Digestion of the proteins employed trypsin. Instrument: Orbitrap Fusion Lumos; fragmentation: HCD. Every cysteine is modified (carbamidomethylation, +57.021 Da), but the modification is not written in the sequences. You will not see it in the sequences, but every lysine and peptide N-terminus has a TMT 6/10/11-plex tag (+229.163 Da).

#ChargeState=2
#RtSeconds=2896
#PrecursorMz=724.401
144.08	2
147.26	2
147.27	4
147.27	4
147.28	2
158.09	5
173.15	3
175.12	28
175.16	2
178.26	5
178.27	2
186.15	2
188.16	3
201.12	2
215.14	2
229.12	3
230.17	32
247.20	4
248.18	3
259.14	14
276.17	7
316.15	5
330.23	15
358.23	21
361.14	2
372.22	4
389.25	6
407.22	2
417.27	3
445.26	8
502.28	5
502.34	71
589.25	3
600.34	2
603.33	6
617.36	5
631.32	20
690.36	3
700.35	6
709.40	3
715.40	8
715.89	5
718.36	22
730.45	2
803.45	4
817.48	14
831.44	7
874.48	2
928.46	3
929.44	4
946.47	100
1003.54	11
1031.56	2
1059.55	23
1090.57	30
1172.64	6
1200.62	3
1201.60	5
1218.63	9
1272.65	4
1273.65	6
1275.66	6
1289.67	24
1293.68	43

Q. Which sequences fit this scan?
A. QSGESIDIITR - 99%

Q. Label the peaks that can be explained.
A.
158.09 → y1-NH3+
175.12 → y1+
201.12 → internal SI
215.14 → internal IT
229.12 → internal ID
230.17 → whole tag
259.14 → y2-NH3+
276.17 → y2+
316.15 → internal SID
330.23 → a1+
358.23 → b1+
361.14 → internal SGES
372.22 → y3-NH3+
389.25 → y3+
417.27 → a2+
445.26 → b2+
502.28 → b3+
502.34 → y4+
600.34 → y5-NH3+
603.33 → a4+
617.36 → y5+
631.32 → b4+
690.36 → a5+
700.35 → b5-H2O+
715.40 → precursor-H2O++
715.89 → precursor-NH3++
718.36 → b5+
730.45 → y6+
803.45 → a6+
817.48 → y7+
831.44 → b6+
928.46 → b7-H2O+
929.44 → b7-NH3+
946.47 → b7+
1003.54 → y9+
1031.56 → a8+
1059.55 → b8+
1090.57 → y10+
1172.64 → b9+

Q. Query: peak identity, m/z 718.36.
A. The m/z 718.36 peak is b5+, meaning the first 5 residues (QSGES), charge 1+.

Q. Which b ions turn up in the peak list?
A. b1, b2, b3, b4, b5, b6, b7, b8 and b9.

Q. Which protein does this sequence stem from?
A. DNA damage-binding protein 1 (Ddb1, A0A9J7FL88), residues 93 to 103.

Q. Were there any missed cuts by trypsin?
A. Zero missed sites.